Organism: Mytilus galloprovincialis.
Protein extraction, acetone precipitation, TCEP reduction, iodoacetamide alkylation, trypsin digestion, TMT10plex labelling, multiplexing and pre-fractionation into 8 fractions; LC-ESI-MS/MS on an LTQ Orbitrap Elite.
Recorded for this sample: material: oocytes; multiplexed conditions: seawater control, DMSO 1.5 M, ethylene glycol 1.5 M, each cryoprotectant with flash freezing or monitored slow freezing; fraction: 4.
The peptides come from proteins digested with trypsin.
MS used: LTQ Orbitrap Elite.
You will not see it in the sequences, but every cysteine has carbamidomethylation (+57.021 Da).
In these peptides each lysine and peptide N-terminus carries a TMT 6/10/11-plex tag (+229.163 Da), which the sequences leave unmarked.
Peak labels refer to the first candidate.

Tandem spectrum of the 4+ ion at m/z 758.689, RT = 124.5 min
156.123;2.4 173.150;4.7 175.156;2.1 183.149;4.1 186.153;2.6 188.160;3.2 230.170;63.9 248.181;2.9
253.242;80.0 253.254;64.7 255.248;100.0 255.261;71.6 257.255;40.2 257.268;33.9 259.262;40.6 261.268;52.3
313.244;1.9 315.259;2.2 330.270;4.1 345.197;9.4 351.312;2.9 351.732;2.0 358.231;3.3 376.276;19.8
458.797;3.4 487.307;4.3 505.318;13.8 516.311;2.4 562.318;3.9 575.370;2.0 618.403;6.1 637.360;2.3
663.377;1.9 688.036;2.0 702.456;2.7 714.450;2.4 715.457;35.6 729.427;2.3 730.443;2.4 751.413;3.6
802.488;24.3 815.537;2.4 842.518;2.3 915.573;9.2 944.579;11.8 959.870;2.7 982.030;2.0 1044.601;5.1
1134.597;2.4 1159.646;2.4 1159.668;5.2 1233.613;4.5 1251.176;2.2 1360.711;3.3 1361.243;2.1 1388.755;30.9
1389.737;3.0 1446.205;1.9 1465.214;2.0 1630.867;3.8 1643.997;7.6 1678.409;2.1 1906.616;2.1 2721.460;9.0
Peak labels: 230.170 [tag ion], 345.197 [b1], 351.732 [b2++], 358.231 [y4++], 376.276 [y1], 487.307 [y2-H2O], 505.318 [y2], 516.311 [b5++], 618.403 [y3], 637.360 [b7++], 663.377 [b11+++], 702.456 [b2], 715.457 [y4], 751.413 [b9++], 802.488 [y5], 815.537 [b3], 915.573 [y6], 944.579 [b4], 1044.601 [y7], 1159.668 [b6], 1388.755 [b8], 1630.867 [b10], 1643.997 [y10]
Proposed sequence: DKLESQNDLEKELSPLEK
Match probability: 99%
Modifications: only the fixed ones
Theoretical neutral mass: 3030.7260 Da
Intensity explained: 32%
Bond coverage: 17 of 17
Source protein: Mitochondrial import receptor subunit TOM70 (MGAL_10B059104, A0A8B6EBS0)
Residues: 87-104
Species: Mytilus galloprovincialis
Order not shown by the fragments: none